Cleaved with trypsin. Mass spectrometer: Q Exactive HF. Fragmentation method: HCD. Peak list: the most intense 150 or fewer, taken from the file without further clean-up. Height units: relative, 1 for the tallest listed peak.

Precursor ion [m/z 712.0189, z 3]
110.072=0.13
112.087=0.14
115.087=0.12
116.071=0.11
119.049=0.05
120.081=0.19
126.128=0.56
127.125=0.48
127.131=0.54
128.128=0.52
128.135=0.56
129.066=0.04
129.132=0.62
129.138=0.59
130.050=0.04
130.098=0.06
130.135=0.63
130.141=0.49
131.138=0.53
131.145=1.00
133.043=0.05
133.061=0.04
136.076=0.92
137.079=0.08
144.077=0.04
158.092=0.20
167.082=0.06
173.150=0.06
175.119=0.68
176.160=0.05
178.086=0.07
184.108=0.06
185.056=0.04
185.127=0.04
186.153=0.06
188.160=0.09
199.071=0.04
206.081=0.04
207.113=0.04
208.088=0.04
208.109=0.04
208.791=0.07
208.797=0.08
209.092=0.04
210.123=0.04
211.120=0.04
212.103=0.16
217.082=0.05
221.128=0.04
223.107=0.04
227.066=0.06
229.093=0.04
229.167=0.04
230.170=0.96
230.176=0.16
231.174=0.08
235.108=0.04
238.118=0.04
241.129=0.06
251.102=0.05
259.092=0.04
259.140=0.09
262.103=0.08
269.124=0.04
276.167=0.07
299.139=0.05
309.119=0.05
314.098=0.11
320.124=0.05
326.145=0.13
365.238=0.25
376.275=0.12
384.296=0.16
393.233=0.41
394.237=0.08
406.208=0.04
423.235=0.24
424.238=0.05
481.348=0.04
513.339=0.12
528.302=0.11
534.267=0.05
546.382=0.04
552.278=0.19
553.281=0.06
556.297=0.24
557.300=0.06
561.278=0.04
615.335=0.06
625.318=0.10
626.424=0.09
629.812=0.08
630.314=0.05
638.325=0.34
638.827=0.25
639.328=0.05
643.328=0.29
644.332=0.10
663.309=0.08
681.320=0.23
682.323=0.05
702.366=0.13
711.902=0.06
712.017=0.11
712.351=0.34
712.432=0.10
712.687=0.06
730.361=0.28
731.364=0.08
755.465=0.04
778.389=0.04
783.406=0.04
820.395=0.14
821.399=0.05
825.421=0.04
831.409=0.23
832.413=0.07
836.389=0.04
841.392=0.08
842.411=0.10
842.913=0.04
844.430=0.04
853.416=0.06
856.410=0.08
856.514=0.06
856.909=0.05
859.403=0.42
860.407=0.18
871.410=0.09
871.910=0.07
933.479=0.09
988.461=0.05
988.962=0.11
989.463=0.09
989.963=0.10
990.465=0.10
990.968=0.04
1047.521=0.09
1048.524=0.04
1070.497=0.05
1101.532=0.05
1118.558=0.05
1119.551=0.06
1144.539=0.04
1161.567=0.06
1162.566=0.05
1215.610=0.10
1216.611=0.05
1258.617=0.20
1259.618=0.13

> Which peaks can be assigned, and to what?
175.119 = y1; 276.167 = y2; 423.235 = y3; 552.278 = y4; 681.320 = y5; 638.325 = y10(2+); 871.410 = y14(2+); 393.233 = b1; 556.297 = b2; 643.328 = b3; 730.361 = b4; 859.403 = b5; 1070.497 = b7; 856.410 = b12(2+); 158.092 = y1-17; 259.140 = y2-17; 406.208 = y3-17; 534.267 = y4-18; 663.309 = y5-18; 820.395 = y6-17; 933.479 = y7-17; 1047.521 = y8-17; 1161.567 = y9-17; 1258.617 = y10-17; 629.812 = y10-17(2+); 625.318 = b3-18; 841.392 = b5-18; 365.238 = a1; 528.302 = a2; 615.335 = a3; 702.366 = a4; 831.409 = a5; 712.017 = precursor(3+); 184.108 = internal-PN-28; 199.071 = internal-SE-18; 212.103 = internal-PN; 217.082 = internal-SE; 223.107 = internal-YS-28; 229.093 = internal-NN; 251.102 = internal-YS; 259.092 = internal-EE; 326.145 = internal-PNN; 112.087 = Imm-R-17; 120.081 = Imm-F; 136.076 = Imm-Y; 230.170 = cleaved tag; 126.128 = reporter ion; 127.125 = reporter ion; 127.131 = reporter ion; 128.128 = reporter ion; 128.135 = reporter ion; 129.132 = reporter ion; 129.138 = reporter ion; 130.135 = reporter ion; 130.141 = reporter ion; 131.138 = reporter ion; 131.145 = reporter ion; 137.079 = Imm-Y 13C; 231.174 = cleaved tag 13C; 394.237 = b1 13C; 424.238 = y3 13C; 553.281 = y4 13C; 557.300 = b2 13C; 630.314 = y10-17(2+) 13C; 638.827 = y10(2+) 13C; 639.328 = y10(2+) 13C2; 644.332 = b3 13C; 682.323 = y5 13C; 731.364 = b4 13C; 821.399 = y6-17 13C; 832.413 = a5 13C; 856.909 = b12(2+) 13C; 860.407 = b5 13C; 871.910 = y14(2+) 13C; 1048.524 = y8-17 13C; 1162.566 = y9-17 13C; 1259.618 = y10-17 13C

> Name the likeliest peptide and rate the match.
(tmt)-YYSSEPNNLREEFTR (0.99)

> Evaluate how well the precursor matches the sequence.
The error is +0.9 ppm, given a calculated m/z of 712.0183.